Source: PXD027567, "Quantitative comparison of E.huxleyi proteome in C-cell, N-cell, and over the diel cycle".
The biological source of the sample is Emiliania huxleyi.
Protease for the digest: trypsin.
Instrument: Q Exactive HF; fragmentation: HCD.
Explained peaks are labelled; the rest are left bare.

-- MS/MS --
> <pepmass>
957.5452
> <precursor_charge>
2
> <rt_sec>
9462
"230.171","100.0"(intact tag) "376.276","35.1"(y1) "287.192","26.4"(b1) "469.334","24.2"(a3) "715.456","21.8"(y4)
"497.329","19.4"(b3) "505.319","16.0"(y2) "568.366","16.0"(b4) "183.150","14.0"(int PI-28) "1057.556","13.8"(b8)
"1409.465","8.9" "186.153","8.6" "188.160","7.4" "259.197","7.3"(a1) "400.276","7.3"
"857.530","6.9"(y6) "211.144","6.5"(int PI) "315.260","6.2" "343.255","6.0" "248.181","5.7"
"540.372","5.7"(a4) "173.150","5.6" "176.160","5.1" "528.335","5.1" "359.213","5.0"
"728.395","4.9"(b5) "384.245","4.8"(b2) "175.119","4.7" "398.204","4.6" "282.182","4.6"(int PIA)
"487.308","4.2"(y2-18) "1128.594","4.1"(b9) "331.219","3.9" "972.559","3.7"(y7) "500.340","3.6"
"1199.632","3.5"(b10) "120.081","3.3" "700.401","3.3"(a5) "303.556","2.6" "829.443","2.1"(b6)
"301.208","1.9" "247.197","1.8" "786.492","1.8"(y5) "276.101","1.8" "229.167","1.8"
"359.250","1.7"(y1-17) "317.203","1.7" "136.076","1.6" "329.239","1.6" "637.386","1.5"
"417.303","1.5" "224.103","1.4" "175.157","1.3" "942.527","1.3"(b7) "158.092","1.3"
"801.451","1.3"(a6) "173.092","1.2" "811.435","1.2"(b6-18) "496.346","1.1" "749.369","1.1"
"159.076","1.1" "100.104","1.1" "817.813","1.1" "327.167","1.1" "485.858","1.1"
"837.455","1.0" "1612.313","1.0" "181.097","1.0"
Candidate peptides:
* [+229.1629]-GPIAC[+57.0215]TIDAAPIEK[+229.1629] (prob. 0.99)
Mods: a TMT 6/10/11-plex tag on the N-terminus, carbamidomethylation on C5 and a TMT 6/10/11-plex tag on K14; Elemental formula: C79[13C]8H146N18[15N]2O25S; Intensity explained: 74%; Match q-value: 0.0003; Observed mass: 1913.076 Da